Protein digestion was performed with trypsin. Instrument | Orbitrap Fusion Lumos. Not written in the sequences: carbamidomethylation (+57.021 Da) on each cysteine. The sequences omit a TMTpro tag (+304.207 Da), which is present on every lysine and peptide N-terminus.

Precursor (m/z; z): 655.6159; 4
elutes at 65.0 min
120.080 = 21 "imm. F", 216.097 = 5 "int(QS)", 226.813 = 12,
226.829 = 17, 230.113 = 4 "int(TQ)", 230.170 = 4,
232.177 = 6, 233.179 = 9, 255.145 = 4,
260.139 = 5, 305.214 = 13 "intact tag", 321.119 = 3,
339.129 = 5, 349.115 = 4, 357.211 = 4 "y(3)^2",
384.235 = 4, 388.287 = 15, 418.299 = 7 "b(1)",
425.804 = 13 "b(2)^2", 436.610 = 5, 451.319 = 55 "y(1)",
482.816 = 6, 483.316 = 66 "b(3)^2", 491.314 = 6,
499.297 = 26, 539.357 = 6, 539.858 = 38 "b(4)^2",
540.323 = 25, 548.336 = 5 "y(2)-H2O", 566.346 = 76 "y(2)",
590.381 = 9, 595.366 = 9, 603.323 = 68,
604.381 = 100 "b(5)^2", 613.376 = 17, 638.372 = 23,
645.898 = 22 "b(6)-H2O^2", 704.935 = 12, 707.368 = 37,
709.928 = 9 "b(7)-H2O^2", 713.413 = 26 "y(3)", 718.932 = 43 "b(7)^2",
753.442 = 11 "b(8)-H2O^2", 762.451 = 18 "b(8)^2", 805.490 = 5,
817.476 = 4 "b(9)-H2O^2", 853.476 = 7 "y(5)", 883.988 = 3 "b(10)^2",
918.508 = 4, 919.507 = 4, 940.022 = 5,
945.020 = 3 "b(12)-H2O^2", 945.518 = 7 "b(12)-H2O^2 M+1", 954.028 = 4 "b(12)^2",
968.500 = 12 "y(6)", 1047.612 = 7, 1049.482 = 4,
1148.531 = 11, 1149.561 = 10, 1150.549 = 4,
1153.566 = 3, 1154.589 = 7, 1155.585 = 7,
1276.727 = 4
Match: LKDLETQSQDGT(-h2o)FDK [possible, 45%]; alternatively LKDLET(-h2o)QSQDGTFDK [unlikely, 35%]; alternatively other [unlikely, 20%]
Measured neutral mass: 2618.434 Da